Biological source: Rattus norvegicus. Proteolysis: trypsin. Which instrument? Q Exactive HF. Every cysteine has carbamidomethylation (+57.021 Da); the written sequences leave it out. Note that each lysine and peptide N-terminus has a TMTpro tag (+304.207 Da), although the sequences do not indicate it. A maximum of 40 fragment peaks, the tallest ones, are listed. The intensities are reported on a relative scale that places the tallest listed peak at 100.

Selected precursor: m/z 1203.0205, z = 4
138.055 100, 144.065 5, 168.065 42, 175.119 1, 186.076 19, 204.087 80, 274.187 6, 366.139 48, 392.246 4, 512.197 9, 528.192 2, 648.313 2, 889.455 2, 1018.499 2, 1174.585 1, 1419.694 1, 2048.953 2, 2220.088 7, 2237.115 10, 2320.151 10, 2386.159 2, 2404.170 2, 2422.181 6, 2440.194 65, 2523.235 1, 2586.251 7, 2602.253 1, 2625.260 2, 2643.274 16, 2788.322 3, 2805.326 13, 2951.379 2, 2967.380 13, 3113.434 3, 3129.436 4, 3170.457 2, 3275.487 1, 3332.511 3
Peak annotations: {"y1 +R": 175.119, "y2 +V": 274.187, "y5 +CVD": 648.313, "y7 +QI": 889.455, "y8 +E": 1018.499, "y10 +GV": 1174.585, "y13 +GTS": 1419.694, "b1 +S": 392.246, "oxonium HexNAc fragment": 138.055, "oxonium HexNAc fragment": 144.065, "oxonium HexNAc-2H2O": 168.065, "oxonium HexNAc-H2O": 186.076, "oxonium HexNAc": 204.087, "oxonium HexHexNAc": 366.139, "oxonium HexHexNAcFuc": 512.197, "oxonium Hex2HexNAc": 528.192, "Y0": 2237.115, "Y1": 2440.194, "Y1+Fuc": 2586.251, "Y2": 2643.274, "Y3": 2805.326, "Y4": 2967.380, "Y5": 3129.436}
Peptide: SPQSNGTSGVEQICVDVR, glycosylated (about 2571 Da of glycan, composition uncertain), taking the precursor as the M+1 isotope peak 90%